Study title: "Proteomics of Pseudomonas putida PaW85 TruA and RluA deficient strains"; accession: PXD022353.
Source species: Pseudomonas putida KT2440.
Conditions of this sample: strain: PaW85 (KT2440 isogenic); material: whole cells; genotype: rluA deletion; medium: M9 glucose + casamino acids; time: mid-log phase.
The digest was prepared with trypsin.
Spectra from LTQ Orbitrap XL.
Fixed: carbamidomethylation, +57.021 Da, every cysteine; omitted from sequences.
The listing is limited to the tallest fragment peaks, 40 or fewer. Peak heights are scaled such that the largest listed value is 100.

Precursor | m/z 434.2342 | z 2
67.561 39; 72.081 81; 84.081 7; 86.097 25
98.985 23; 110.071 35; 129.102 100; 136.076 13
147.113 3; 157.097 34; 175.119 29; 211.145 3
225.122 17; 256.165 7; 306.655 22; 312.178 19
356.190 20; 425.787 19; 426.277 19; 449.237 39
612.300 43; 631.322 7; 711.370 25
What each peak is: 129.102 a2, 72.081 imm V, 612.300 y4, 449.237 y3, 110.071 imm H, 157.097 b2, 175.119 y1, 711.370 y5, 306.655 y4^2, 356.190 y5^2, 312.178 y2, 136.076 imm Y, 256.165 b3
Assignment: GVVYHHR - confident, 99%
Molecular formula: C39H58N14O9 | Calculated mass: 866.4511 Da | Intensity explained: 74% | Source protein: AMP-binding domain protein (PP_3553, Q88H12) | Residues: 198-204 | Protein's organism: Pseudomonas putida | Precursor neutral mass: 866.454 Da | Order taken from the database: G1-V2